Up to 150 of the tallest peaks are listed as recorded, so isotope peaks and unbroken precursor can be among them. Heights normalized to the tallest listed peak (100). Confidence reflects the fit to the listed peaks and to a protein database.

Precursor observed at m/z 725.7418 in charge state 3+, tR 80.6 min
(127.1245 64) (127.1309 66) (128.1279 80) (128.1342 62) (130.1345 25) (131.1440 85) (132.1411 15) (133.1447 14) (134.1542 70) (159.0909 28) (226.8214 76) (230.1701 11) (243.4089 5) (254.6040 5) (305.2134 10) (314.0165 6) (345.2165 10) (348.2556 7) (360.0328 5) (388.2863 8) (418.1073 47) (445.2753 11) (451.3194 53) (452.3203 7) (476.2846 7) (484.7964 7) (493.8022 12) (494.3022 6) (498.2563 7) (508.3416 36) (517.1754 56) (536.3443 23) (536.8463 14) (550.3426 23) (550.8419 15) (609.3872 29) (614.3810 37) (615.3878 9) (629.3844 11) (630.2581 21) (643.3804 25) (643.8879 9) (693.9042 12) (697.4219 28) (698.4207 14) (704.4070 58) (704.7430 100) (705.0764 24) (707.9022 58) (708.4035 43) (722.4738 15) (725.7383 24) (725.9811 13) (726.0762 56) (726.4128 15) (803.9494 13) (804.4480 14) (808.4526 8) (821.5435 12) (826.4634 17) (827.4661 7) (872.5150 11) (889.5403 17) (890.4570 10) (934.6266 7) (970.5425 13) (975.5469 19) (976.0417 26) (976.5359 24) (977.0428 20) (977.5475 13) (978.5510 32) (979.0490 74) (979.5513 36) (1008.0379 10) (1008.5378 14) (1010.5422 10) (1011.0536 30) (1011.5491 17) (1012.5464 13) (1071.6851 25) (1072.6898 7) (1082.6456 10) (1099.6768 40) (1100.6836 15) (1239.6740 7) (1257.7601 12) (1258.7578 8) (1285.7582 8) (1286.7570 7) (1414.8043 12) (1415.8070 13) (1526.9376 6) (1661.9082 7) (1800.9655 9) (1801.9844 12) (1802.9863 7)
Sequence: [+304.2071]-LRDLSPLWEM[+15.9949]YK[+304.2071]
Assignment confidence: very high
Mods: a TMTpro tag on the N-terminus, oxidation on M10 and a TMTpro tag on K12; Precursor error: -0.9 ppm; Bond coverage: 8 of 11; Stretches of unproven order: L1-D3, L4-S5
Ion assignments: 451.32 [y1 +K[+304.2071]] | 614.38 [y2 +Y] | 890.46 [y4 +EM[+15.9949]] | 345.22 [b3^2 +[+304.2071]-LRD] | 889.54 [b5 +LS] | 445.28 [b5^2] | 493.80 [b6^2 +P] | 1099.68 [b7 +L] | 550.34 [b7^2] | 1285.76 [b8 +W] | 643.38 [b8^2] | 1414.80 [b9 +E] | 707.90 [b9^2] | 697.42 [y3-CH4SO] | 826.46 [y4-CH4SO] | 1012.55 [y5-CH4SO] | 872.52 [b5-NH3] | 484.80 [b6-H2O^2] | 1082.65 [b7-NH3] | 1071.69 [a7] | 1257.76 [a8] | 704.41 [precursor-CH4SO^3] | 725.74 [precursor^3] | 159.09 [imm. W] | 305.21 [tag ion] | 127.12 [reporter ion] | 127.13 [reporter ion] | 128.13 [reporter ion] | 128.13 [reporter ion] | 130.13 [reporter ion] | 131.14 [reporter ion] | 132.14 [reporter ion] | 133.14 [reporter ion] | 134.15 [reporter ion] | 452.32 [y1 iso1] | 494.30 [b6^2 iso1] | 550.84 [b7^2 iso1] | 615.39 [y2 iso1] | 643.89 [b8^2 iso1] | 698.42 [y3-CH4SO iso1] | 704.74 [precursor-CH4SO^3 iso1] | 705.08 [precursor-CH4SO^3 iso2] | 708.40 [b9^2 iso1] | 726.08 [precursor^3 iso1] | 726.41 [precursor^3 iso2] | 827.47 [y4-CH4SO iso1] | 1072.69 [a7 iso1] | 1100.68 [b7 iso1] | 1258.76 [a8 iso1] | 1286.76 [b8 iso1] | 1415.81 [b9 iso1]

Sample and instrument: The protease used was trypsin. The measurements were made on Orbitrap Fusion Lumos.